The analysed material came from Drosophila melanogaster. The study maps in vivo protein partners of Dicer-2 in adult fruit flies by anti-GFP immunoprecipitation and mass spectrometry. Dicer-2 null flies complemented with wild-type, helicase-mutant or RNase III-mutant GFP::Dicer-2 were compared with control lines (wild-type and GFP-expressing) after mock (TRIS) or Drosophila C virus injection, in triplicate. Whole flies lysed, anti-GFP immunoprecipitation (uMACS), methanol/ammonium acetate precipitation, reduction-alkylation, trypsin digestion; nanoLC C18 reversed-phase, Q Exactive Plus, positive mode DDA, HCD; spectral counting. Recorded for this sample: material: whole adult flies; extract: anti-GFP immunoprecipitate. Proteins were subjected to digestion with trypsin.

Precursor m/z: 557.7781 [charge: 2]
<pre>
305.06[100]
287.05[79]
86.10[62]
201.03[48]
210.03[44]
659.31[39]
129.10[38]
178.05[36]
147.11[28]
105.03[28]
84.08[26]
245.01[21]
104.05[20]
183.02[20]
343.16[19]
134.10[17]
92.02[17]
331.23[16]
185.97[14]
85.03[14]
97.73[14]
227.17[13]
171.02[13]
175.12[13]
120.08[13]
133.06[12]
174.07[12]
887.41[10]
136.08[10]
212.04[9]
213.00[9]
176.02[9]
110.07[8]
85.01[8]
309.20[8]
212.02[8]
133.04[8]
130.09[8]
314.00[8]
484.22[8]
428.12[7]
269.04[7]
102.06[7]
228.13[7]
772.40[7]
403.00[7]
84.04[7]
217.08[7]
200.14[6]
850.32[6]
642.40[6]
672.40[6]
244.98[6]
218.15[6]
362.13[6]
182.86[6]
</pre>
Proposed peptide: INDLPSNADR
Est. probability: 90%
Modified residues: none; Error: +0.2 ppm; Matched intensity: 17%; Cleavages seen: 4 of 9; Organism: Drosophila melanogaster; Observed mass: 1113.542 Da
What each peak is: 86.10 = immonium L/I, 175.12 = y1, 200.14 = a2, 228.13 = b2, 343.16 = b3, 659.31 = y6, 772.40 = y7, 887.41 = y8